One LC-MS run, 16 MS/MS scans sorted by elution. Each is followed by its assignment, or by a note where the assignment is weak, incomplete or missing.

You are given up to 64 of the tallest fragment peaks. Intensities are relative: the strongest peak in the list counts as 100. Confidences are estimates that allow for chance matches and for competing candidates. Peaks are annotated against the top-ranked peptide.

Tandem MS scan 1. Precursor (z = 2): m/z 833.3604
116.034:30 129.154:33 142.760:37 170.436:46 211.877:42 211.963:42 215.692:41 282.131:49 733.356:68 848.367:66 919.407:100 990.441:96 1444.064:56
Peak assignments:
* 733.356 = y7
* 848.367 = y8
* 919.407 = y9
* 990.441 = y10
Best hit: MGQSGNTAADGNTGQEK
How sure: 90%
Other contenders: n/a

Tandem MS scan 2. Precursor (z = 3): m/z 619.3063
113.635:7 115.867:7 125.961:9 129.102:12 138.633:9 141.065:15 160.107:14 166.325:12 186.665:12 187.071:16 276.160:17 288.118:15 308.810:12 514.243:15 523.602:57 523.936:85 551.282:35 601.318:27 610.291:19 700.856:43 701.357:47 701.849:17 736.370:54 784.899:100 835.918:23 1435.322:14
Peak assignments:
* 276.160 = y2
* 601.318 = y5
* 700.856 = y13^2
* 736.370 = y14^2
* 784.899 = y15^2
* 523.602 = y15^3
* 187.071 = b2
* 288.118 = b3
* 129.102 = y1-H2O
* 514.243 = y10-NH3^2
* 523.936 = y15^3 13C
* 701.357 = y13^2 13C
Best hit: GETPAAERPASSTPVEEK
How sure: 90%
Other contenders: n/a

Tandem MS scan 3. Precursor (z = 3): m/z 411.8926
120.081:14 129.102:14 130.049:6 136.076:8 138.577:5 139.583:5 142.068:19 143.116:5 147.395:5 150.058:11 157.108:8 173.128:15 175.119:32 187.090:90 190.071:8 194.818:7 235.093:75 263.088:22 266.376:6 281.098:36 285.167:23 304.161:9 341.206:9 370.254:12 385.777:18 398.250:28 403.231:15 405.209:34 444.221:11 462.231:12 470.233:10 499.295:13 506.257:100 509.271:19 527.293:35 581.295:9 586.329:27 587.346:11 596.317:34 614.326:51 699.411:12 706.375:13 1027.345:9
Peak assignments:
* 175.119 = y1
* 304.161 = y2
* 405.209 = y3
* 506.257 = y4
* 706.375 = y6
* 285.167 = b2
* 398.250 = b3
* 527.293 = b4
* 614.326 = b5
* 157.108 = y1-H2O
* 596.317 = b5-H2O
* 370.254 = a3
* 499.295 = a4
* 586.329 = a5
Best hit: RQLESITTER selected as M+1
How sure: 99%
Other contenders: n/a

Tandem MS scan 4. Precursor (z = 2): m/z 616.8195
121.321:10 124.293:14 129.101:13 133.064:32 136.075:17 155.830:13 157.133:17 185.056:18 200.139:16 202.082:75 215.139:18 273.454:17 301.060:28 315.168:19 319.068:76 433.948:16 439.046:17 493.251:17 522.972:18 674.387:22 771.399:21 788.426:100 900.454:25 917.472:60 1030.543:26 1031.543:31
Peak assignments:
* 674.387 = y6
* 788.426 = y7
* 917.472 = y8
* 1030.543 = y9
* 202.082 = b2
* 315.168 = b3
* 771.399 = y7-NH3
* 900.454 = y8-NH3
* 185.056 = b2-NH3
* 1031.543 = y9 13C
Best hit: SNLENSIEAVR selected as M+1
How sure: 90%
Other contenders: n/a

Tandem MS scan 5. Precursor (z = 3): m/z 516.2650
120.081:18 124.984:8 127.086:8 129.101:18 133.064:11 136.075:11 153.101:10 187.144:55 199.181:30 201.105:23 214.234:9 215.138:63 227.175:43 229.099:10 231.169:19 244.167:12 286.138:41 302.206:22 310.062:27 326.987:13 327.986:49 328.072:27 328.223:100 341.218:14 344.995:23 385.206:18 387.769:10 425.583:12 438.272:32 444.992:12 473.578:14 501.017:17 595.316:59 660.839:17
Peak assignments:
* 244.167 = y2
* 341.218 = y3
* 438.272 = y4
* 595.316 = y10^2
* 660.839 = y11^2
* 129.101 = y1-H2O
* 120.081 = imm F
* 136.075 = imm Y
Best hit: AGPMPSFYKEPPPK selected as M+1
How sure: 90%
Other contenders: n/a

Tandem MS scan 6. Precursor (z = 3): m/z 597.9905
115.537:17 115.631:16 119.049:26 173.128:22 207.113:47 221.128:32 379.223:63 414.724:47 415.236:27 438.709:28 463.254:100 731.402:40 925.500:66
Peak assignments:
* 731.402 = y7
* 414.724 = y8^2
* 925.500 = y9
* 463.254 = y9^2
Best hit: LAQEVEPVPPPSLSAEK selected as M+1
How sure: 60%
Other contenders: n/a

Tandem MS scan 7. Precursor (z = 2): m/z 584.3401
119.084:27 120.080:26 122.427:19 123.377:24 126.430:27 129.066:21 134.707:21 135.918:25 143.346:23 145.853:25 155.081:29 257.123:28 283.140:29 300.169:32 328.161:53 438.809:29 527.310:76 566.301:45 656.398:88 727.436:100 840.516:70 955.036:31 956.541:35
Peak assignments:
* 656.398 = y6
* 727.436 = y7
* 840.516 = y8
* 129.066 = b2
* 257.123 = b4
* 328.161 = b5
* 300.169 = a5
Best hit: GAAGAIAPEILGK
How sure: 90%
Other contenders: n/a

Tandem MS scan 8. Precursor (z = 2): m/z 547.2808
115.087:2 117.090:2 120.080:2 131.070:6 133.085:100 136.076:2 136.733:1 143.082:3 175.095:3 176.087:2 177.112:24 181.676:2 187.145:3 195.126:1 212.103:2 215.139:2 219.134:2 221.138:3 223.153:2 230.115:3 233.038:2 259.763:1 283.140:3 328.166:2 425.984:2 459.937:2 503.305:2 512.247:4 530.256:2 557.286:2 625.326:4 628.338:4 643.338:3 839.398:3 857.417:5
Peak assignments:
* 219.134 = y2
* 143.082 = b2
* 230.115 = b3
* 530.256 = b7
* 643.338 = b8
* 212.103 = b3-H2O
* 283.140 = b4-H2O
* 512.247 = b7-H2O
* 625.326 = b8-H2O
* 857.417 = b10-H2O
* 115.087 = a2
Best hit: AASAAGTIMTLS
How sure: 90%
Other contenders: n/a

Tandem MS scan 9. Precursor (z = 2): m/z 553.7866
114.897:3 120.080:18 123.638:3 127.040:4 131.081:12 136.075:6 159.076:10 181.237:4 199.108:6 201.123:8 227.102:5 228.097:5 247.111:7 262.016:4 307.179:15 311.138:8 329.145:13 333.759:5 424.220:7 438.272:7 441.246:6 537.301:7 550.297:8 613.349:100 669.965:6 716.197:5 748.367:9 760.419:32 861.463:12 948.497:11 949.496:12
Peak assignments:
* 247.111 = y2
* 613.349 = y5
* 307.179 = y5^2
* 760.419 = y6
* 861.463 = y7
* 948.497 = y8
* 159.076 = b2
* 228.097 = b3-H2O
* 329.145 = b4-H2O
* 131.081 = a2
* 120.080 = imm F
* 949.496 = y8 13C
Best hit: SASTFPLRPM
How sure: 99%
Other contenders: n/a

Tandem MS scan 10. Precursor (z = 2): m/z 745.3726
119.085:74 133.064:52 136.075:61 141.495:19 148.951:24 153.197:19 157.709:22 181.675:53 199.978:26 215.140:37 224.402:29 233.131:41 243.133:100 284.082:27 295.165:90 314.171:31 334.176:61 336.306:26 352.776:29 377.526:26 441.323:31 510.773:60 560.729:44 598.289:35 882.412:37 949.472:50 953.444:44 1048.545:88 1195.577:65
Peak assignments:
* 295.165 = y2
* 243.133 = b2
* 314.171 = b3
* 949.472 = b9
* 1048.545 = b10
* 1195.577 = b11
* 598.289 = b11^2
* 215.140 = a2
* 136.075 = imm Y
Best hit: IEAPIHSSNVM[+15.9949]LY
How sure: 75%
Other contenders: n/a

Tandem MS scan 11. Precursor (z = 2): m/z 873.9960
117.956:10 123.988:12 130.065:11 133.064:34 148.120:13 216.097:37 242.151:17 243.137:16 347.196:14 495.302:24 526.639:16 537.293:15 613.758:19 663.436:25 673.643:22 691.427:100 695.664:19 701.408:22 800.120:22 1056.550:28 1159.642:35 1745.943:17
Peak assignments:
* 347.196 = y3
* 701.408 = y6
* 1056.550 = y10
* 495.302 = b5
* 691.427 = b7
* 1159.642 = b12
* 243.137 = y2-NH3
* 216.097 = int SQ
Best hit: AGRPIPVPNSGIQISQL
How sure: 90%
Other contenders: n/a

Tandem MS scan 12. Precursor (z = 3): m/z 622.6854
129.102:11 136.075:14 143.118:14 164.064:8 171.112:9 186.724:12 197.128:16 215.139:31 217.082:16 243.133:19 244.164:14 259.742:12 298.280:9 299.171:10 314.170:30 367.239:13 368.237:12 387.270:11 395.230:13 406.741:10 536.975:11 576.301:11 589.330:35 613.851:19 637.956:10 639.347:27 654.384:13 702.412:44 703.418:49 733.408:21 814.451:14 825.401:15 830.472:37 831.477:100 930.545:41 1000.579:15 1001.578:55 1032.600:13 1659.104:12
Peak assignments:
* 733.408 = y7
* 1032.600 = y10
* 613.851 = y12^2
* 171.112 = b2
* 639.347 = b6
* 129.102 = y1-H2O
* 143.118 = a2
Best hit: AVKPDQPPSIVTELVSGK selected as M+1
How sure: 60%
Other contenders: n/a

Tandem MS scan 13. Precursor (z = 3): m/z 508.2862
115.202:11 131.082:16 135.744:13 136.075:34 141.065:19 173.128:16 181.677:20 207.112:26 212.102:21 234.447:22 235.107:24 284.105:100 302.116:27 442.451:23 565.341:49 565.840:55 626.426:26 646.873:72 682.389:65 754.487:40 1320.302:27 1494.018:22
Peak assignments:
* 626.426 = y5
* 754.487 = y6
* 565.341 = y9^2
* 646.873 = y10^2
* 682.389 = y11^2
* 141.065 = b2-H2O
* 212.102 = b3-H2O
* 131.082 = a2
* 207.112 = int AY-CO
* 235.107 = int AY
* 136.075 = imm Y
* 565.840 = y9^2 13C
Best hit: GTAYDFLQLRPIK selected as M+1
How sure: 90%
Other contenders: n/a

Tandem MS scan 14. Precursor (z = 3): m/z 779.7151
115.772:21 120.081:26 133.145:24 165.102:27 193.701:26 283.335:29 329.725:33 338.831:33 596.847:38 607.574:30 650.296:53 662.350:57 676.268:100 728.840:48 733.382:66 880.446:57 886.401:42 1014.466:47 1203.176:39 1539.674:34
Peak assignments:
* 662.350 = y6
* 733.382 = y7
* 880.446 = y8
* 676.268 = b6
* 886.401 = b8
* 1014.466 = b9
* 728.840 = b13^2
* 120.081 = imm F
Best hit: RDEGSMPIQNTNLFAALDTSR selected as M+1
How sure: 90%
Other contenders: n/a

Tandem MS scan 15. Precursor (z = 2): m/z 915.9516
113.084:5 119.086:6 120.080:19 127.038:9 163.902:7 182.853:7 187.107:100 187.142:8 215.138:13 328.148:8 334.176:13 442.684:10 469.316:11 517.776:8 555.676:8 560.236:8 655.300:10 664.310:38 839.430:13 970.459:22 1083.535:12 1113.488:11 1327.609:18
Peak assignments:
* 187.107 = y2
* 334.176 = y3
* 215.138 = b2
* 839.430 = b8
* 970.459 = b9
* 1083.535 = b10
* 1327.609 = b12
* 664.310 = b12^2
* 655.300 = b12-H2O^2
* 187.142 = a2
* 120.080 = imm F
Best hit: TLTSVHEAMLEDVAFPA
How sure: 90%
Other contenders: n/a

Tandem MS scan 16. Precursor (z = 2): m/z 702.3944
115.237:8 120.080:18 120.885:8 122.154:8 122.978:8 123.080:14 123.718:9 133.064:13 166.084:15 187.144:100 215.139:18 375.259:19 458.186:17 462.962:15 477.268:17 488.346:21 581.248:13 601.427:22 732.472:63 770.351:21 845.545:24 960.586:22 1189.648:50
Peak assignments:
* 732.472 = y6
* 845.545 = y7
* 960.586 = y8
* 215.139 = a2
Best hit: ELAEDIESLKKK selected as M+1
How sure: 85%
Other contenders: n/a

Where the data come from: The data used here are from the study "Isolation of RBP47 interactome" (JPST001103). The sample was prepared from Arabidopsis thaliana. Recorded for this sample: material: leaf; extract: anti-GFP immunoprecipitate, on-bead tryptic digest. Protein digestion was performed with trypsin. Instrument | LTQ Orbitrap.